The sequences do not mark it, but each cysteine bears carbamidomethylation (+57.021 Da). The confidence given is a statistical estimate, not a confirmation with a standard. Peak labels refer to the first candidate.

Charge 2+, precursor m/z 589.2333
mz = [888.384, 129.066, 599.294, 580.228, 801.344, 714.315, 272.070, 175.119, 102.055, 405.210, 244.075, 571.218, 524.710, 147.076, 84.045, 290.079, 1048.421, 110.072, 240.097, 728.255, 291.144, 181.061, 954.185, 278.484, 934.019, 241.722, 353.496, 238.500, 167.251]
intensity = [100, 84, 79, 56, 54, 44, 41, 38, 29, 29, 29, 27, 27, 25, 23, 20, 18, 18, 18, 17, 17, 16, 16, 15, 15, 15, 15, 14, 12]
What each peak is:
175.119: y1 +R
405.210: y3 +TE
599.294: y5 +GH
714.315: y6 +D
801.344: y7 +S
888.384: y8 +S
1048.421: y9 +C
524.710: y9^2+
290.079: b2 +EC
291.144: y5-H2O^2+
272.070: b2-H2O
102.055: a1
580.228: p-H2O^2+
84.045: imm(E-H2O)
110.072: imm(H)
Rank 1: ECSSDGHTER (99%)
Modifications: only the fixed ones
Theoretical neutral mass: 1176.4466 Da
Mass error: +4.7 ppm
Intensity explained: 65%
Cleavages seen: 7 of 9
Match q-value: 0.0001
Neutral mass: 1176.452 Da
Stretches of unproven order: G6-H7, T8-E9

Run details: Digestion was done with trypsin. Fragmentation | HCD.